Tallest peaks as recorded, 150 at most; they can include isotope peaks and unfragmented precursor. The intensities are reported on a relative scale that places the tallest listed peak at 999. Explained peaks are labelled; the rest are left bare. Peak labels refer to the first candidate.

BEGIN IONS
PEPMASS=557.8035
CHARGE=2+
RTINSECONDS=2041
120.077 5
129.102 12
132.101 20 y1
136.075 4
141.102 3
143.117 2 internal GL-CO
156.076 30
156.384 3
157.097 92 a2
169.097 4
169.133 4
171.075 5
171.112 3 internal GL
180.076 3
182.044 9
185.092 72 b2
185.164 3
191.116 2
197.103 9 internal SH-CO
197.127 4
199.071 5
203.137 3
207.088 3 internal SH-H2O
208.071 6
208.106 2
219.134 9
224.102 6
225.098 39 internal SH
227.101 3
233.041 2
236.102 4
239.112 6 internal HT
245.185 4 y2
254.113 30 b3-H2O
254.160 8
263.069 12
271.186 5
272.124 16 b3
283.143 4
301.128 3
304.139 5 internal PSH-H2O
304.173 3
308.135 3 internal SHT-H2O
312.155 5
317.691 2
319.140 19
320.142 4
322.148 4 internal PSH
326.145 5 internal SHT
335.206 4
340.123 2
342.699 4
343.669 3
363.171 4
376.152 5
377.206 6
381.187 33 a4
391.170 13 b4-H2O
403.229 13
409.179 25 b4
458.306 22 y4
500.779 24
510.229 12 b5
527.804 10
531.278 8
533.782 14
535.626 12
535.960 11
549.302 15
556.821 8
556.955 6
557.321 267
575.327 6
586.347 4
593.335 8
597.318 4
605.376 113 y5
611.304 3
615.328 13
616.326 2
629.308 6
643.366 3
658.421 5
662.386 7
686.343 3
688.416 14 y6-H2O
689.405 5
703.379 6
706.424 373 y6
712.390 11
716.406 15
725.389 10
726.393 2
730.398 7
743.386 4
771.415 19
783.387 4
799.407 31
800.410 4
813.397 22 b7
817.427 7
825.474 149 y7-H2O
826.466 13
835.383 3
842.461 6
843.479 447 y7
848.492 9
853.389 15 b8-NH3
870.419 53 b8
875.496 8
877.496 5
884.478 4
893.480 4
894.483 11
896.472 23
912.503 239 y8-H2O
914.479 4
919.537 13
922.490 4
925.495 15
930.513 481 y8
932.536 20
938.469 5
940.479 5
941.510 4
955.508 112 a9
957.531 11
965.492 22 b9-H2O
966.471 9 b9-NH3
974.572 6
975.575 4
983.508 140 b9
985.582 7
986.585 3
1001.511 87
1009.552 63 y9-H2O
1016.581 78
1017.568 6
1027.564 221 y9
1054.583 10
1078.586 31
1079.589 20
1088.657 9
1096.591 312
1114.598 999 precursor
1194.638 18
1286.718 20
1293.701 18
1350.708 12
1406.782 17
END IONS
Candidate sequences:
* SPSHTFRGLL (99%)
PTMs: none
Formula: C50H79N15O14
Error: -0.6 ppm
Intensity explained: 71%
Taxon: Homo sapiens
Precursor neutral mass: 1113.592 Da
Order taken from the database: none

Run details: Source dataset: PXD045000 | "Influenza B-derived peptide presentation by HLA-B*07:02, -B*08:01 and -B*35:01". Sample origin: Homo sapiens. Sample details: strain: C1R.B*07:02; material: B-lymphoblastoid cells; genotype: transfected with HLA-B*07:02; treatment: uninfected; extract: HLA class I peptides immunopurified with W6/32 antibody; fraction: pool 1. Enzyme: none (no digestion step). Mass spectrometer: Q Exactive.